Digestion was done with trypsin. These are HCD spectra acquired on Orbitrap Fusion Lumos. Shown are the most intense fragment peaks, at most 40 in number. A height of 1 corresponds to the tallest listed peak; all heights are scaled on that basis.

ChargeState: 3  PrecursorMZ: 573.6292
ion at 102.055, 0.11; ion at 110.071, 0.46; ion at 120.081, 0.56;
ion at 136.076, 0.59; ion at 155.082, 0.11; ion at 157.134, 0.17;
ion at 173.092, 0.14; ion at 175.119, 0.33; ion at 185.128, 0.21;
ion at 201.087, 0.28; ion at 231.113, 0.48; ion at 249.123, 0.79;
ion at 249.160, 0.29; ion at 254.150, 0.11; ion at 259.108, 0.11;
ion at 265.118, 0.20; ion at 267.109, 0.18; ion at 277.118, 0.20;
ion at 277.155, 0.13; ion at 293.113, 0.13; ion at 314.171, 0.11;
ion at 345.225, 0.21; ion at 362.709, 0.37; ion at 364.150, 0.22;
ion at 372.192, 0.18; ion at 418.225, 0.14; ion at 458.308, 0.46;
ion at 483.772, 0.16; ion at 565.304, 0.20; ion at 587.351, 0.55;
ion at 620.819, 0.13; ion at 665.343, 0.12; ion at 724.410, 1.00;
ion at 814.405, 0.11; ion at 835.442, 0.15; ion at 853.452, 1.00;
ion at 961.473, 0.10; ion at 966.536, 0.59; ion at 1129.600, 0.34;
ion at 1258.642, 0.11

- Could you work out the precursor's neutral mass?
  Mass (neutral) 1717.866 Da, computed as (m/z − 1.00728) × 3.

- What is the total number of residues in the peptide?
  Residue count: 14.

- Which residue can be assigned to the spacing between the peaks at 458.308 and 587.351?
  gap=129.043; residue=glutamate (E); residue mass=129.043

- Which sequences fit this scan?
  EFLAEYLEHELGIR (confidence 99%)

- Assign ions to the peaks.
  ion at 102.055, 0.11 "a1+"; ion at 110.071, 0.46 "H immonium"; ion at 120.081, 0.56 "F immonium";
ion at 136.076, 0.59 "Y immonium"; ion at 155.082, 0.11 "none"; ion at 157.134, 0.17 "internal LA-CO";
ion at 173.092, 0.14 "internal AE-CO"; ion at 175.119, 0.33 "y1+"; ion at 185.128, 0.21 "internal LA";
ion at 201.087, 0.28 "internal AE"; ion at 231.113, 0.48 "none"; ion at 249.123, 0.79 "a2+";
ion at 249.160, 0.29 "internal YL-CO"; ion at 254.150, 0.11 "none"; ion at 259.108, 0.11 "b2-H2O+";
ion at 265.118, 0.20 "internal EY-CO"; ion at 267.109, 0.18 "internal EH"; ion at 277.118, 0.20 "b2+";
ion at 277.155, 0.13 "internal YL"; ion at 293.113, 0.13 "internal EY"; ion at 314.171, 0.11 "internal LAE";
ion at 345.225, 0.21 "y3+"; ion at 362.709, 0.37 "y6++"; ion at 364.150, 0.22 "internal AEY";
ion at 372.192, 0.18 "b3-H2O+"; ion at 418.225, 0.14 "y7-H2O++"; ion at 458.308, 0.46 "y4+";
ion at 483.772, 0.16 "y8++"; ion at 565.304, 0.20 "y9++"; ion at 587.351, 0.55 "y5+";
ion at 620.819, 0.13 "y10-H2O++"; ion at 665.343, 0.12 "y11++"; ion at 724.410, 1.00 "y6+";
ion at 814.405, 0.11 "none"; ion at 835.442, 0.15 "y7-H2O+"; ion at 853.452, 1.00 "y7+";
ion at 961.473, 0.10 "none"; ion at 966.536, 0.59 "y8+"; ion at 1129.600, 0.34 "y9+";
ion at 1258.642, 0.11 "y10+"

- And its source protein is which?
  Phosphate/phosphite/phosphonate ABC transporter substrate-binding protein (O3P69_000063, A0AAW0UVZ1), residues 64 to 77.

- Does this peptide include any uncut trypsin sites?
  None present.

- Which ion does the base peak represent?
  m/z 724.410, ion y6+, the last 6 residues (HELGIR), charge 1+.

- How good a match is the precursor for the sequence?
  Since the calculated m/z is 573.6298, the error works out to -1.0 ppm.